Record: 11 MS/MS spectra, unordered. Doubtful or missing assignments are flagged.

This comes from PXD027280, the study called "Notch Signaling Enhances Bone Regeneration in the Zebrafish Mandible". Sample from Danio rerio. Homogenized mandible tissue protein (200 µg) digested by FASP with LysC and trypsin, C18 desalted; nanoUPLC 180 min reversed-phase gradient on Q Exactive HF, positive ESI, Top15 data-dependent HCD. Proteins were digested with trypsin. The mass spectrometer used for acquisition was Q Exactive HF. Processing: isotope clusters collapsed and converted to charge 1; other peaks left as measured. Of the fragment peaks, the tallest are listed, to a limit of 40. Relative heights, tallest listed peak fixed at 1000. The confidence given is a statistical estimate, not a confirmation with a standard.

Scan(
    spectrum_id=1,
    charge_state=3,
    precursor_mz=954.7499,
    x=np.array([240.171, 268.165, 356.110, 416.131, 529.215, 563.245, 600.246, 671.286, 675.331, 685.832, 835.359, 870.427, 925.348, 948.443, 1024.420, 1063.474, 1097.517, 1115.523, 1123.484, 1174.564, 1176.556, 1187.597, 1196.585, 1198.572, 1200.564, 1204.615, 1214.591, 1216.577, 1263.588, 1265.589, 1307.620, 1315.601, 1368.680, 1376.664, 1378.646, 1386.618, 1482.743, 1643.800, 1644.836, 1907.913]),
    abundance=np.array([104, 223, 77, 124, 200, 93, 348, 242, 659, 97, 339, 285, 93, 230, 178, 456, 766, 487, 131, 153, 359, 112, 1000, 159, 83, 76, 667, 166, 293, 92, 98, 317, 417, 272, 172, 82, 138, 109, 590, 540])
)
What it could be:
1) EDEVEQLMAGQEDAN[Deamidated]GC[Carbamidomethyl]INYEAFVK at M+2	weak
Fragment ions:
mz,ion
1315.601,y11
870.427,y7
1200.564,y10
1386.618,y12
356.110,b3-H2O

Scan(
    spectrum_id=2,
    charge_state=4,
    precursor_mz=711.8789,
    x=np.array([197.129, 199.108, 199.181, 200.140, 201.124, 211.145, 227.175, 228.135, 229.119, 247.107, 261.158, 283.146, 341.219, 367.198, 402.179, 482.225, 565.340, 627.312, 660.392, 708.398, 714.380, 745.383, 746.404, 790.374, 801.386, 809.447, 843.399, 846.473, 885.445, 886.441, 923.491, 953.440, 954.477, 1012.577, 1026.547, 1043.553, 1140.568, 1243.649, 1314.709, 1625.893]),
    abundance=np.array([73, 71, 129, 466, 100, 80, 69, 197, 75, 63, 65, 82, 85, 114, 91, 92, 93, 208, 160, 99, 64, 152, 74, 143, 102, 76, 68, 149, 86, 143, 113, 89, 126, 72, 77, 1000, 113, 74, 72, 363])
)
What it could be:
1) NIASVC[Carbamidomethyl]LQIGYPTLASIPHTIIN[Deamidated]GYK	strong
Modifications: carbamidomethylation on C6 and deamidation on N23; Elemental formula: C129H206N32O38S; Intensity explained: 60%
Fragment ions:
mz,ion
1043.553,y9
200.140,a2
1625.893,y15
228.135,b2
886.441,b8
199.181,internal II-CO
367.198,y3
923.491,y17++
201.124,internal SI
708.398,y6
482.225,y4
402.179,internal C[Carbamidomethyl]LQ
211.145,internal IP
809.447,y7
229.119,internal IN[Deamidated]
1314.709,y12
199.108,internal PT
227.175,internal II

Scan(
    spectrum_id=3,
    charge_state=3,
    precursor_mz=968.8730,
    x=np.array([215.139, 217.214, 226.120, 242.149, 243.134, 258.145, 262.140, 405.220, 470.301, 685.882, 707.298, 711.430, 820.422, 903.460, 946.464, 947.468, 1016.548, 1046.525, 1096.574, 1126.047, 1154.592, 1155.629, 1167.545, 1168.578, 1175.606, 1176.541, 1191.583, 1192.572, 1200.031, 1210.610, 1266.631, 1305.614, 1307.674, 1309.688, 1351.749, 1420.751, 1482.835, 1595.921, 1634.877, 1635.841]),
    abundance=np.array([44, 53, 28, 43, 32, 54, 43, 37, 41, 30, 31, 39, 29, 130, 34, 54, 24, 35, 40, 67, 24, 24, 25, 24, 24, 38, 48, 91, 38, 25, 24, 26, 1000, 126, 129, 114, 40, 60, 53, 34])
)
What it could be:
1) KVEIQLQQSTITLLPGHIWEVQVDK at M+2	strong
Modifications: none; Elemental formula: C132H216N34O39; Intensity explained: 67%
Fragment ions:
mz,ion
1307.674,y11
903.460,y7
1351.749,b12-H2O
1420.751,y12
1595.921,b14
1634.877,y14
215.139,internal TI
242.149,internal IQ
262.140,y2
470.301,b4
1096.574,y19++
1482.835,b13
711.430,b6
405.220,internal LPGH
243.134,internal EI
1210.610,y10
1016.548,y8
1155.629,b10

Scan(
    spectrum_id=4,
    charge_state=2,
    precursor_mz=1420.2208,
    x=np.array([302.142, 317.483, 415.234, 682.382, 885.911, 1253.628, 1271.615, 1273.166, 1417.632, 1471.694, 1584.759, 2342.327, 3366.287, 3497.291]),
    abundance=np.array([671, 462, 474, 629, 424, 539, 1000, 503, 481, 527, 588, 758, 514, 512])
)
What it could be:
1) VDLEQIQAENIIEAAFANGELSFTSK at M+2	weak
Fragment ions:
mz,ion
1271.615,y12
682.382,y6
1253.628,b11
1471.694,y14

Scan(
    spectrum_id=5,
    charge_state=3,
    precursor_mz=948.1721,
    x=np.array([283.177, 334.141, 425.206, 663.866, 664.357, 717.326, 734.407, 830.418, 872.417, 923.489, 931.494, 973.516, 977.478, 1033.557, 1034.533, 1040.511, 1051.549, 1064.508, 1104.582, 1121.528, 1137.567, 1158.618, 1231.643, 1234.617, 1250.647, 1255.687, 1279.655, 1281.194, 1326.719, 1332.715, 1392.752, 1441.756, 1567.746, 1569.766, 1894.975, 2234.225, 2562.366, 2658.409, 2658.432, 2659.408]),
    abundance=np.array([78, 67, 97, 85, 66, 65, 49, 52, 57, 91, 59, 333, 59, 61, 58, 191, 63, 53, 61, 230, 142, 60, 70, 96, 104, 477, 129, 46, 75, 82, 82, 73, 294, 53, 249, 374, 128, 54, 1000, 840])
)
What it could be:
1) PSPPTEPLVALDAIDAPGKPDVIC[Carbamidomethyl]ITR	strong
Modifications: carbamidomethylation on C24; Elemental formula: C126H208N32O40S; Intensity explained: 28%
Fragment ions:
mz,ion
1255.687,y11
2234.225,y21
973.516,y8
425.206,internal PPTE
663.866,y12++
283.177,internal PGK
1326.719,y12
1441.756,y13
1158.618,y10
2658.409,y25
1281.194,y24++

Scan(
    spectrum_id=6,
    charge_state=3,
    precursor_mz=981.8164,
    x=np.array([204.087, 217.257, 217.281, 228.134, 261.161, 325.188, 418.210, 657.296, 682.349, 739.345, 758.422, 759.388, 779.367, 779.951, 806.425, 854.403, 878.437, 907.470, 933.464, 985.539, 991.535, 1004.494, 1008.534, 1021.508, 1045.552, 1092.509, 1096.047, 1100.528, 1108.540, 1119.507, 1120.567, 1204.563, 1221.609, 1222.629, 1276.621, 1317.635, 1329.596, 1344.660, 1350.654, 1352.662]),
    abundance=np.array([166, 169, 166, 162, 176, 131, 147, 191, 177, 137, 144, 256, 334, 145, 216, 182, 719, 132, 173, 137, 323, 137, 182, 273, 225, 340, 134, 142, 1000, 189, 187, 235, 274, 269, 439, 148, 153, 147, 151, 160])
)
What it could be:
1) ATDSQLHTVFNDFLMLSNTQFIENR at M+2	strong
Modifications: none; Elemental formula: C129H197N35O42S; Intensity explained: 31%
Fragment ions:
mz,ion
1108.540,y9
1221.609,y10
1021.508,y8
806.425,y6
854.403,b8
1352.662,y11
1329.596,b12
418.210,y3
1100.528,b10
1004.494,y8-NH3
907.470,y7

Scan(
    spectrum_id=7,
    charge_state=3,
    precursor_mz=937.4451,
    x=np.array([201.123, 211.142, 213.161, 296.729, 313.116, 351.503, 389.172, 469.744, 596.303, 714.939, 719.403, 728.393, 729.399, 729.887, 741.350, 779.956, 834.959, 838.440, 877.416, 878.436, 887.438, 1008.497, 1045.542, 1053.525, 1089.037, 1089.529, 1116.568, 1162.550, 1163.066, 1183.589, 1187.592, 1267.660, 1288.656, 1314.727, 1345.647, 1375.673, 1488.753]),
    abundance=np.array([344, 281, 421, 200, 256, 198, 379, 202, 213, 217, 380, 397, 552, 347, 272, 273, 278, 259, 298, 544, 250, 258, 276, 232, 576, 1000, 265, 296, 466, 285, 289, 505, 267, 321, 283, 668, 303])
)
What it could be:
1) GVDNTFADELMELSTALEH[Carbamidomethyl]QEYIK	very weak
2) GVDNTFADELMELSTALEHQE[Carbamidomethyl]YIK	very weak
3) GVDNTFADELMELSTALE[Carbamidomethyl]HQEYIK	very weak
Fragment ions for the first candidate:
mz,ion
1089.529,y18++ isotope
1375.673,y11
1089.037,y18++
1488.753,y12
1162.550,y19++
1187.592,y9
1288.656,y10
1116.568,y8
1053.525,y17++

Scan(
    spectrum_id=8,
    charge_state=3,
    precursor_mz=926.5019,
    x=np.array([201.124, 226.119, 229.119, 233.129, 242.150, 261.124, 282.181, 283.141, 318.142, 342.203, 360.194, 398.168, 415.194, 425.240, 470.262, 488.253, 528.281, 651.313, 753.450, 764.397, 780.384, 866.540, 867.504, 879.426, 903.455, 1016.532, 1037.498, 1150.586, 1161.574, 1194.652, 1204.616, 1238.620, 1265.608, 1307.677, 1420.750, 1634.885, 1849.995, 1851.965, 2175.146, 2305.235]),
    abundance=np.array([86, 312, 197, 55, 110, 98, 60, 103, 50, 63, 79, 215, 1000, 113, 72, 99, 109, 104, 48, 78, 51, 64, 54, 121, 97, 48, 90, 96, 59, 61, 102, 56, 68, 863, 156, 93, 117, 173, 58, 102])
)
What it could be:
1) VELQIEESTITLLPGHIWEVQVDK at M+1	strong
Modifications: none; Elemental formula: C126H202N30O40; Intensity explained: 50%
Fragment ions:
mz,ion
415.194,internal WEV
1307.677,y11
229.119,b2
1420.750,y12
528.281,internal IWEV
903.455,y7
1634.885,y14
201.124,a2
470.262,b4
342.203,b3
1016.532,y8

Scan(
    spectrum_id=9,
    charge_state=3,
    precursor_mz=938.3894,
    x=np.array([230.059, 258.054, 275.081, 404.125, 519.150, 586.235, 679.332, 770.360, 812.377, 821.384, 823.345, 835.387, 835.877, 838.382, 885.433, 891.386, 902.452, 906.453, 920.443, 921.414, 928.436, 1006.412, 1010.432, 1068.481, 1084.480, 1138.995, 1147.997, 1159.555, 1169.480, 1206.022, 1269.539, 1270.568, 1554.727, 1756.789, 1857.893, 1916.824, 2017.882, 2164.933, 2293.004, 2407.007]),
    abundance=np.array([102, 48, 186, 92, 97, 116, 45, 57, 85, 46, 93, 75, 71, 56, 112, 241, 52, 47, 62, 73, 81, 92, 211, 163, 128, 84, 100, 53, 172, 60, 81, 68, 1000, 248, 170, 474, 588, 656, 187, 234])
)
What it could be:
1) C[Carbamidomethyl]NEDQFTC[Carbamidomethyl]SN[Deamidated]GLC[Carbamidomethyl]RPQFFVC[Carbamidomethyl]DR at M+2	moderate
Fragment ions:
mz,ion
1554.727,y12
2164.933,y17
2017.882,y16
1916.824,y15
1756.789,y14
2293.004,y18
275.081,b2
1068.481,y8
519.150,b4
404.125,b3
835.387,y13++
258.054,b2-NH3

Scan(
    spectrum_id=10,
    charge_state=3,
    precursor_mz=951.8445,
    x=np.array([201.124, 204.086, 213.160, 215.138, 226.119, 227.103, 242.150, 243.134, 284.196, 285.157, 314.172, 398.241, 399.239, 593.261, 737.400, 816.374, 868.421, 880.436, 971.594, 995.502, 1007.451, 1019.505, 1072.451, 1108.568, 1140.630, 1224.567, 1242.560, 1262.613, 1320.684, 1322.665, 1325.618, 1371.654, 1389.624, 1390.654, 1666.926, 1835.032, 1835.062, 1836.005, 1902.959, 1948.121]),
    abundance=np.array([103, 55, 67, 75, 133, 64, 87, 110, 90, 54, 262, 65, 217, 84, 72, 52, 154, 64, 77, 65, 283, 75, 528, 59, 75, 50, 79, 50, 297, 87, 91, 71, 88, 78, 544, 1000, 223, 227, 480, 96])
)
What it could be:
1) ALELYSDNIPAPELQEVLNEGILK[Carbamidomethyl]K	very weak
2) ALELYSDNIPAPELQEVLNE[Carbamidomethyl]GILKK	very weak
Fragment ions for the first candidate:
mz,ion
1835.032,y16
1666.926,y14
314.172,b3
1948.121,y17
284.196,internal GIL
971.594,y8
1019.505,b9

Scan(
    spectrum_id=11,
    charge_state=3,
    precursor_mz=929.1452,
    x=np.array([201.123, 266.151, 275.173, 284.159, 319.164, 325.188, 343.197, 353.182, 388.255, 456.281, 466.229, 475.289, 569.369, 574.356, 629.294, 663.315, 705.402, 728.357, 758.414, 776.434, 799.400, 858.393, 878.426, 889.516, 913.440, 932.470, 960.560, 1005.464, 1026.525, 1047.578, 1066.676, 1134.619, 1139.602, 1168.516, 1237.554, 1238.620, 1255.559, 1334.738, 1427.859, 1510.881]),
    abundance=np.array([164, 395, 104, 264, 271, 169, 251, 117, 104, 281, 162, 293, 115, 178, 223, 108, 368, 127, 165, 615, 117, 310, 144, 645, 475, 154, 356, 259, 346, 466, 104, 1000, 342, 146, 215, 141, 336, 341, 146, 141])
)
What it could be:
1) ISGGN[Deamidated]ASGNVFYSPVSISSALAMVSLGAK	weak
2) ISGGNASGN[Deamidated]VFYSPVSISSALAMVSLGAK	weak
Fragment ions for the first candidate:
mz,ion
1134.619,y12
889.516,y9
776.434,y8
1047.578,y11
266.151,internal SPV-H2O
705.402,y7
960.560,y10
1334.738,y14
1255.559,b13
858.393,b10
475.289,y5
284.159,internal SPV
1005.464,b11
343.197,internal SALA
1237.554,b13-H2O
574.356,y6
758.414,y8-H2O
201.123,b2
1168.516,b12
275.173,y3
388.255,y4